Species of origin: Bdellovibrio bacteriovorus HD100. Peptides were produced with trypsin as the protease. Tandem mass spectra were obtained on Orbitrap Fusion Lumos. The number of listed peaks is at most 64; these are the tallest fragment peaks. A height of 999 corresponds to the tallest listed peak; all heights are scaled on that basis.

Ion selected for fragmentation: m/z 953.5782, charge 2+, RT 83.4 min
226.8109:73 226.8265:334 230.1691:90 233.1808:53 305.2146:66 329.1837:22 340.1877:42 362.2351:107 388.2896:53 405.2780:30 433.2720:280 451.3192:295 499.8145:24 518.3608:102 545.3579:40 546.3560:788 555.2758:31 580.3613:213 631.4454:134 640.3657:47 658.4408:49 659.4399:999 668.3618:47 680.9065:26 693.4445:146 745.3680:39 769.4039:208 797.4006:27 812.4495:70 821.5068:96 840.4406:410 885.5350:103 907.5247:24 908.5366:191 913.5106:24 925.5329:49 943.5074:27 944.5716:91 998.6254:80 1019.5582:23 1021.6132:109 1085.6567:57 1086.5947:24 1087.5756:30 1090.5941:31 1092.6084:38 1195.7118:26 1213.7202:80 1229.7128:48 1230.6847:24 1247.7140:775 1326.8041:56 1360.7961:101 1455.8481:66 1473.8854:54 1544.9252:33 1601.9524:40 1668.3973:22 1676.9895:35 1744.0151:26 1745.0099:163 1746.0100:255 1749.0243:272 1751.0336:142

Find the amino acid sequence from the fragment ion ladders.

The precursor has m/z 953.5782 and charge 2+, which gives a neutral mass of 1905.142 Da.

Reading the y ions from the C-terminus, with water plus a proton (19.018) as the start:
y1 451.3192: +432.3014 = K(+304.21)
y2 580.3613: +129.0421 = E
y3 693.4445: +113.0832 = L/I
y4 821.5068: +128.0623 = Q
y5 908.5366: +87.0298 = S
y6 1021.6132: +113.0766 = L/I
y8 1247.7140: +226.1008 = a gap, perhaps E + P
y9 1360.7961: +113.0821 = L/I
y10 1473.8854: +113.0893 = L/I
y11 1544.9252: +71.0398 = A
Whole peptide (MH+) minus the last y ion: 361.22 = G with the terminal +304.21

b-ion ladder, read starting at the N-terminus, from a single proton (1.007):
b1 362.2351: +361.2278 = G with the terminal +304.21
b2 433.2720: +71.0369 = A
b3 546.3560: +113.0840 = L/I
b4 659.4399: +113.0839 = L/I
b6 885.5350: +226.0951 = a gap, perhaps E + P
b7 998.6254: +113.0904 = L/I
b8 1085.6567: +87.0313 = S
b9 1213.7202: +128.0635 = Q
b10 1326.8041: +113.0839 = L/I
b11 1455.8481: +129.0440 = E
Subtract the last b ion from the whole peptide (MH+, less water): 432.29 = K(+304.21)

These steps get as far as (+304.21)-GALL[226.0951]LSQLEK(+304.21), leaving the gaps open. L stands for leucine or isoleucine, which have the same mass.

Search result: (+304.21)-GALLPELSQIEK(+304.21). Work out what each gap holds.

The gap of 226.0951 is PE, calculated 226.095.
Peptide mass: 1905.143 Da (calculated).

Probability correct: 0.99
Labelled peaks:
y1 451.3192
y2 580.3613
y3 693.4445
y4 821.5068
y5 908.5366
y6 1021.6132
y8 1247.7140
y9 1360.7961
y9(2+) 680.9065
y10 1473.8854
y11 1544.9252
b1 362.2351
b2 433.2720
b3 546.3560
b4 659.4399
b6 885.5350
b7 998.6254
b8 1085.6567
b9 1213.7202
b10 1326.8041
b11 1455.8481
y8-18 1229.7128
y8-17 1230.6847
b9-18 1195.7118
a2 405.2780
a3 518.3608
a4 631.4454
precursor-18(2+) 944.5716
internal LSQ 329.1837
internal LPE 340.1877
internal PELSQ 555.2758
internal PELSQI 668.3618
cleaved tag 305.2146